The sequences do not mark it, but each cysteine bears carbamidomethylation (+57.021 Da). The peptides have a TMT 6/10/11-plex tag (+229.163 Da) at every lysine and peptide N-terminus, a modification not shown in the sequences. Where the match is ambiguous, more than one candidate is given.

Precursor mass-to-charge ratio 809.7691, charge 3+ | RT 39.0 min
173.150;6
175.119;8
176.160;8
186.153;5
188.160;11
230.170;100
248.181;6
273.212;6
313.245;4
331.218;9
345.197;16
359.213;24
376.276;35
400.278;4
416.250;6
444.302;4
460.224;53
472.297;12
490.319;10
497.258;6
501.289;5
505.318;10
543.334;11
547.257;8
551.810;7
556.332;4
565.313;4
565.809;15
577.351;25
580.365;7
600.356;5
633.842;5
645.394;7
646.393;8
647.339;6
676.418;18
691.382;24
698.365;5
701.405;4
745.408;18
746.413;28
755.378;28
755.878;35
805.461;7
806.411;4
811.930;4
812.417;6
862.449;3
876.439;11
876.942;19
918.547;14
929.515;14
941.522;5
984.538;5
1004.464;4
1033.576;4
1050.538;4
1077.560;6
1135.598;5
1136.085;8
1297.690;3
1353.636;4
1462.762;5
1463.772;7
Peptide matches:
1) DDSPKEYTDLEVSNK (99%)
Cleavages seen: 13 of 14; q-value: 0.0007; Protein match: Reticulon-4 (Rtn4, Q99P72); Protein's organism: Mus musculus
Peak annotations:
173.150;6 = ?
175.119;8 = ?
176.160;8 = ?
186.153;5 = ?
188.160;11 = ?
230.170;100 = intact tag
248.181;6 = ?
273.212;6 = ?
313.245;4 = ?
331.218;9 = ?
345.197;16 = b1
359.213;24 = ?
376.276;35 = y1
400.278;4 = ?
416.250;6 = ?
444.302;4 = ?
460.224;53 = b2
472.297;12 = ?
490.319;10 = y2
497.258;6 = ?
501.289;5 = b5^2
505.318;10 = ?
543.334;11 = ?
547.257;8 = b3
551.810;7 = ?
556.332;4 = ?
565.313;4 = ?
565.809;15 = b6^2
577.351;25 = y3
580.365;7 = ?
600.356;5 = ?
633.842;5 = ?
645.394;7 = ?
646.393;8 = ?
647.339;6 = b7^2
676.418;18 = y4
691.382;24 = ?
698.365;5 = ?
701.405;4 = ?
745.408;18 = ?
746.413;28 = ?
755.378;28 = b9^2
755.878;35 = b9^2+i
805.461;7 = y5
806.411;4 = ?
811.930;4 = ?
812.417;6 = ?
862.449;3 = ?
876.439;11 = b11^2
876.942;19 = b11^2+i
918.547;14 = y6
929.515;14 = ?
941.522;5 = ?
984.538;5 = y13^2
1004.464;4 = ?
1033.576;4 = y7
1050.538;4 = ?
1077.560;6 = ?
1135.598;5 = ?
1136.085;8 = ?
1297.690;3 = y9
1353.636;4 = ?
1462.762;5 = ?
1463.772;7 = ?
Likely also present: ELAGTLDGEEK [z=2] - 472.30: b2; 505.32: y2; 543.33: b3; 600.36: b4; 691.38: y4; 701.41: b5; 806.41: y5; 929.52: b7; 1077.56: y8

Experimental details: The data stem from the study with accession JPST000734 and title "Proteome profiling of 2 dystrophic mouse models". Sample organism: Mus musculus. Conditions of this sample: strain: C57BL/6 background; material: tibialis anterior muscle; health: mixed: healthy and Duchenne muscular dystrophy models; time: 80 weeks of age; multiplexed genotypes: wild type, mdx, mdx52 (3 mice each); fraction: IEF fraction 20. Proteolysis was carried out with trypsin. Mass spectrometer: Q Exactive. Fragmentation method: HCD.